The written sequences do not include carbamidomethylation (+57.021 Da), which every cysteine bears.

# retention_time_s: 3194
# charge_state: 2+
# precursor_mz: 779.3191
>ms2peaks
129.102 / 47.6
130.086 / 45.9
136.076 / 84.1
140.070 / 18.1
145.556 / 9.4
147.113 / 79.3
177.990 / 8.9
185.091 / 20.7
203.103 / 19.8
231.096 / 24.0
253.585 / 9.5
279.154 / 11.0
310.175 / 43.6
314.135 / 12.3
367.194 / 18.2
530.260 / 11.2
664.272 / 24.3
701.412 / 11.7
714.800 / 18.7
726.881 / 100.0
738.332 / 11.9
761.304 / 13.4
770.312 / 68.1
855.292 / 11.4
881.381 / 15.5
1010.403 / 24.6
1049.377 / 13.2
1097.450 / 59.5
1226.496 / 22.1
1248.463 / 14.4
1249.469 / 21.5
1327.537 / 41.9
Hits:
#1 ETTESESQNYGYK plus a sodium ion in place of a proton (+21.982 Da), site not determined (confidence 0.90)
Assignments: 129.102 y1-H2O, 130.086 y1-NH3, 136.076 immonium Y, 147.113 y1, 203.103 a2, 231.096 b2, 310.175 y2, 314.135 b3-H2O, 367.194 y3, 530.260 y4, 664.272 y11^2, 714.800 y12^2, 770.312 parent-H2O^2, 1010.403 y8, 1097.450 y9, 1226.496 y10, 1248.463 b11, 1249.469 b11+i, 1327.537 y11

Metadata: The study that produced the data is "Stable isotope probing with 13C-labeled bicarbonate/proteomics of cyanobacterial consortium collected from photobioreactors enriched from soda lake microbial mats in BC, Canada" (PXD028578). The sample analysed here came from Phormidium sp. OSCR. Sample conditions: material: cell pellet; treatment: 13C-bicarbonate (2% 13C); setting: stirred photobioreactor, 16:8 h light:dark. The peptides come from proteins digested with trypsin. Run on Q Exactive, fragmented with HCD.